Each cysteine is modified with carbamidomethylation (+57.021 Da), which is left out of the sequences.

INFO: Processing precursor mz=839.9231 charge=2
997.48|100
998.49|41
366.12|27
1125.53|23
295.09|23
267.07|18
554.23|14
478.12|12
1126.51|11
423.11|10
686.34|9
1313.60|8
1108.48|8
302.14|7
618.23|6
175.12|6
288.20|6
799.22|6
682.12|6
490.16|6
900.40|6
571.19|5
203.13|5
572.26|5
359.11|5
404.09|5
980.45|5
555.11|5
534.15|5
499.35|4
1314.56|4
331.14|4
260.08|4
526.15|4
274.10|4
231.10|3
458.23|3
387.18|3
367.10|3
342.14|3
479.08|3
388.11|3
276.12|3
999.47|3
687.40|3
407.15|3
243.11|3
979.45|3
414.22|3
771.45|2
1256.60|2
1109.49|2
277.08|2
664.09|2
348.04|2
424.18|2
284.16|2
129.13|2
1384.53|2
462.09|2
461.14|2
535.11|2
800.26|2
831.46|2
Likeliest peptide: M(ox)FAGMQPTLNNAVLR [confident, 99%]
Modified residues: oxidation on M1; Molecular formula: C72H119N21O21S2; Mass error: -0.9 ppm; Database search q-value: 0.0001; Protein's organism: Drosophila melanogaster; Measured neutral mass: 1677.832 Da; Residues the ladder does not order: M1-F2, T8-L9
Ion assignments:
997.48|100 <y9+>
998.49|41 <y9+ M+1>
366.12|27 <b3+>
1125.53|23 <y10+>
295.09|23 <b2+>
267.07|18 <a2+>
554.23|14 <b5+ or y5-H2O+>
478.12|12 <?>
1126.51|11 <y10+ M+1>
423.11|10 <b4+>
686.34|9 <y6+>
1313.60|8 <y12+>
1108.48|8 <y10-NH3+>
302.14|7 <?>
618.23|6 <?>
175.12|6 <y1+>
288.20|6 <y2+>
799.22|6 <?>
682.12|6 <b6+>
490.16|6 <?>
900.40|6 <y8+>
571.19|5 <?>
203.13|5 <?>
572.26|5 <y5+>
359.11|5 <?>
404.09|5 <?>
980.45|5 <y9-NH3+>
555.11|5 <?>
534.15|5 <?>
499.35|4 <y9++>
1314.56|4 <y12+ M+1>
331.14|4 <?>
260.08|4 <?>
526.15|4 <a5+>
274.10|4 <?>
231.10|3 <?>
458.23|3 <y4+>
387.18|3 <y3+>
367.10|3 <b3+ M+1>
342.14|3 <?>
479.08|3 <?>
388.11|3 <?>
276.12|3 <?>
999.47|3 <?>
687.40|3 <y6+ M+1>
407.15|3 <?>
243.11|3 <?>
979.45|3 <y9-H2O+>
414.22|3 <?>
771.45|2 <?>
1256.60|2 <y11+>
1109.49|2 <y10-NH3+ M+1>
277.08|2 <?>
664.09|2 <?>
348.04|2 <b3-H2O+>
424.18|2 <b4+ M+1>
284.16|2 <?>
129.13|2 <?>
1384.53|2 <?>
462.09|2 <?>
461.14|2 <?>
535.11|2 <?>
800.26|2 <?>
831.46|2 <?>

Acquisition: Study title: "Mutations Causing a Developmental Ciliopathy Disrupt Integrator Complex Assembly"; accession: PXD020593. Organisms in this study: Drosophila melanogaster and Homo sapiens. Sample conditions: strain: S2. Peptides were produced with trypsin as the protease. Instrument for these spectra: Orbitrap Fusion. Expect fragment mass errors of up to 0.5 m/z.